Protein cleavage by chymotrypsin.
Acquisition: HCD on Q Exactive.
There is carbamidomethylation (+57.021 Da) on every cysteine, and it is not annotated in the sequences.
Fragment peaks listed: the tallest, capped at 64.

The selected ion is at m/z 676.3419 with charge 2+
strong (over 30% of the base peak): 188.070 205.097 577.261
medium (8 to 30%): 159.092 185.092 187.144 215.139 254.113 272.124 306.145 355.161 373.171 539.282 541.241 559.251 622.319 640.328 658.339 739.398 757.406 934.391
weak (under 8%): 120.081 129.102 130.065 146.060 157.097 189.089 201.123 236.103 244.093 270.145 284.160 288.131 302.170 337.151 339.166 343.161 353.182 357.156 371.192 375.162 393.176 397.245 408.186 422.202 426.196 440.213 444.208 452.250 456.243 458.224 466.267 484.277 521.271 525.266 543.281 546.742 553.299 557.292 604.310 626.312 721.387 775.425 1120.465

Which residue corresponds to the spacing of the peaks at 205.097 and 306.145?
Gap 101.048: threonine (T), residue mass 101.048.

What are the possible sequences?
TLSSSVTVPSSTW (confidence 0.99)

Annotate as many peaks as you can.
{"577.261": "y5", "205.097": "y1", "187.144": "a2", "306.145": "y2", "159.092": "imm. W", "373.171": "internal PSST", "215.139": "b2", "658.339": "b7-H2O", "254.113": "internal PSS-H2O", "185.092": "internal PS", "272.124": "internal PSS", "559.251": "y5-H2O", "757.406": "b8-H2O", "557.292": "b6-H2O", "284.160": "b3-H2O", "201.123": "internal LS", "302.170": "b3", "458.224": "b5-H2O", "371.192": "b4-H2O", "375.162": "y3-H2O", "393.176": "y3", "397.245": "internal VTVP", "288.131": "y2-H2O", "775.425": "b8", "157.097": "internal PS-CO", "189.089": "internal ST"}

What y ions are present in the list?
y1, y2, y3 and y5.

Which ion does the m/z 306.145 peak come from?
Ion y2 is the peak at m/z 306.145: the last 2 residues (TW), charge 1+.

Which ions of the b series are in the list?
b2, b3 and b8.

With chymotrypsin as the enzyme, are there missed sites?
The missed-cleavage count is 1, with no cut after L2.